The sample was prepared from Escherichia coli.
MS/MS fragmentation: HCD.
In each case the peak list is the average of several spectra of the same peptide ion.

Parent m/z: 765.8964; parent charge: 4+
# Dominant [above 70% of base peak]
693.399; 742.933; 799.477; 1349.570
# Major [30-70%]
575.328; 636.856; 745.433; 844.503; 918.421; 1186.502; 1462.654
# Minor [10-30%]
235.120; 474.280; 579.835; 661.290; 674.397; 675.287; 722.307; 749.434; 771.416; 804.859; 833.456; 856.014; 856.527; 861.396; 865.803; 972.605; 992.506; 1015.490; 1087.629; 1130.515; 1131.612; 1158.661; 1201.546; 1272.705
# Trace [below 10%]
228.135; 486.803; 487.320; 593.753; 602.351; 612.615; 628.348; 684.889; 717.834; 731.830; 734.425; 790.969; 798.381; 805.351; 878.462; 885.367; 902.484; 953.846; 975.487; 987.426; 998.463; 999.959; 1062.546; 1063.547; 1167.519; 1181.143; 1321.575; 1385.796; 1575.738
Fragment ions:
474.280  y4
575.328  y5
674.397  y6
745.433  y7
844.503  y8
972.605  y9
486.803  y9++
1087.629  y10
1158.661  y11
579.835  y11++
798.381  b7
1186.502  b11
593.753  b11++
1349.570  b12
675.287  b12++
1462.654  b13
731.830  b13++
1575.738  b14
628.348  y12-H2O++
684.889  y13-H2O++
734.425  y14-H2O++
790.969  y15-H2O++
1321.575  a12
Peptide: AEYTPHVDTGDYIIVLN[+0.9840]ADKVAVTGNKR
Probability correct: 90%
Other possibilities: none
PTMs: deamidation on N17
Matched intensity: 38%
Bonds covered: 13 of 27
Species: Escherichia coli
Order taken from the database: A1-V7, D8-D11, V15-N17, G25-R28